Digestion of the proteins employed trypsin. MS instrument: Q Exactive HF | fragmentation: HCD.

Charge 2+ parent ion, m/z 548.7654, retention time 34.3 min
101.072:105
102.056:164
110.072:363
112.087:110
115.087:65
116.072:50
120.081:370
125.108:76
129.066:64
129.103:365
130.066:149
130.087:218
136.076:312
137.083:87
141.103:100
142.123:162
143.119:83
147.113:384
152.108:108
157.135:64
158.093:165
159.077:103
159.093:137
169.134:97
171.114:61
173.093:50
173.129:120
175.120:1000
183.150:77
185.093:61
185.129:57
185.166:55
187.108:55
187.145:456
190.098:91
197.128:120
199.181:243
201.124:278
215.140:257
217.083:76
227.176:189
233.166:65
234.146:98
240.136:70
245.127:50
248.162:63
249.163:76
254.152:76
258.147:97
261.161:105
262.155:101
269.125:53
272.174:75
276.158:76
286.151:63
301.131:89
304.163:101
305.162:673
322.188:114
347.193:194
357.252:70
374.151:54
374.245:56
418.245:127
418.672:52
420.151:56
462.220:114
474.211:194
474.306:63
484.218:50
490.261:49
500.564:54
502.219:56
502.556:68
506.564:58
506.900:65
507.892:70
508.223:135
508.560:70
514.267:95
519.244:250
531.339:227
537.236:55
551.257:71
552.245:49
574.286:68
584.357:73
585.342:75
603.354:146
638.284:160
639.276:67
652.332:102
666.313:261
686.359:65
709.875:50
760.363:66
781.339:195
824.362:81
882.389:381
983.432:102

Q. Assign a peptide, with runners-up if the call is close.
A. {"LTTDFGN(deam)AEK": "confident, 98%"}

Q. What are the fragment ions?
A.
102.056,Imm-E
120.081,Imm-F
129.103,y1-18
130.087,y1-17
147.113,y1
187.145,a2
197.128,b2-18
215.140,b2
258.147,y2-18
276.158,y2
347.193,y3
462.220,y4
502.219,y5-17
519.244,y5
666.313,y6
781.339,y7
882.389,y8
983.432,y9

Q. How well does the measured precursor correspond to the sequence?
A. Since the calculated m/z is 548.7615, the error works out to +7.1 ppm.

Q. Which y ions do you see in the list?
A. y1, y2, y3, y4, y5, y6, y7, y8 and y9.

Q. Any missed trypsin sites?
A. None present.

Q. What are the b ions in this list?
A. b2.